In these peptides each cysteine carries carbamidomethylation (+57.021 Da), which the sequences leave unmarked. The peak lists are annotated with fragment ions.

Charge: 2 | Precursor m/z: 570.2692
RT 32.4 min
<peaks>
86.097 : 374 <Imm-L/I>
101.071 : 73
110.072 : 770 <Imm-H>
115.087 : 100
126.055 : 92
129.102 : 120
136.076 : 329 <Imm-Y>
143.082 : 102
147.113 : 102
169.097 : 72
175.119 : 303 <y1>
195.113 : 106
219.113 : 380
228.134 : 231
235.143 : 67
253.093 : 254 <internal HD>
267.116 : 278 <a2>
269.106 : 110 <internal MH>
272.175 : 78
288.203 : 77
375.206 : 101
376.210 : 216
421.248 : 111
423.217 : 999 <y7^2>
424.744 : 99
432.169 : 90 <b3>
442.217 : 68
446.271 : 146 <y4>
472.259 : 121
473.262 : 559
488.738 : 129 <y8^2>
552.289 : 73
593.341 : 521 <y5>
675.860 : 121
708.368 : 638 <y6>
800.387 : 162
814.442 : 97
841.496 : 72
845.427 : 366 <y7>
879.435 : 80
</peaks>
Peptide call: YMHDFGLTR [almost certain, 99%]
Modified residues: none | Theoretical neutral mass: 1138.5230 Da | Explained intensity: 60% | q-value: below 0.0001 | From protein: Diterpenoid dioxygenase (ditF, Q0RK23) | Observed mass: 1138.524 Da | Order not shown by the fragments: G6-T8

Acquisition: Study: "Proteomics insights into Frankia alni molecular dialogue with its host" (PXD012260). The analysed material came from Frankia alni ACN14a. Sample conditions: strain: ACN14a. Enzyme: trypsin. Instrument | Q Exactive.